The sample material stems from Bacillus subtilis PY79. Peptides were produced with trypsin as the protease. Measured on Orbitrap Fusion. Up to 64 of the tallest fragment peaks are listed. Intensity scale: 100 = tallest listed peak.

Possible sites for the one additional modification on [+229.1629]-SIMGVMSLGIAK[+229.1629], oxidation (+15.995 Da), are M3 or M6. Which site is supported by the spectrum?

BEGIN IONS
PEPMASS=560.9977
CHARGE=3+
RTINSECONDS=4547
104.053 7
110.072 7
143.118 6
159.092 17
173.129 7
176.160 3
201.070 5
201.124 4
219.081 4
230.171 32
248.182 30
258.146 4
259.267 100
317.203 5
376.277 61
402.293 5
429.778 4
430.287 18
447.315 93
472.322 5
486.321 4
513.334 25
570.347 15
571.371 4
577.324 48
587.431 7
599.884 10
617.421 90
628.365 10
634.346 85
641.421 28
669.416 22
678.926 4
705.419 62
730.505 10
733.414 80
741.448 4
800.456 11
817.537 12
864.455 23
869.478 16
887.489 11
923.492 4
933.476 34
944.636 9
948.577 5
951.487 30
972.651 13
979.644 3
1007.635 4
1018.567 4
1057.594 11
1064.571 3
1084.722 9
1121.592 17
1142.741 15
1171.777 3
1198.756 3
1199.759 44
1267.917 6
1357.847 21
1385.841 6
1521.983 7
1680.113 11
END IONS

Fits M3, not M6: b3 at 577.324, b4 at 634.346 and b5 at 733.414. M3 is the modified position, so the peptide reads [+229.1629]-SIM[+15.9949]GVMSLGIAK[+229.1629].

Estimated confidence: 0.99
Annotated peaks:
376.277: y1 +K[+229.1629]
447.315: y2 +A
617.421: y4 +GI
730.505: y5 +L
817.537: y6 +S
948.577: y7 +M
317.203: b1 +[+229.1629]-S
430.287: b2 +I
577.324: b3 +M[+15.9949]
634.346: b4 +G
733.414: b5 +V
864.455: b6 +M
951.487: b7 +S
1064.571: b8 +L
1121.592: b9 +G
570.347: b4-CH4SO
669.416: b5-CH4SO
800.456: b6-CH4SO
887.489: b7-CH4SO
933.476: b7-H2O
1057.594: b9-CH4SO
402.293: a2
705.419: a5
923.492: a7
173.129: int SL-CO
201.070: int MS-H2O
201.124: int SL
219.081: int MS
258.146: int SLG
104.053: immonium M
230.171: whole tag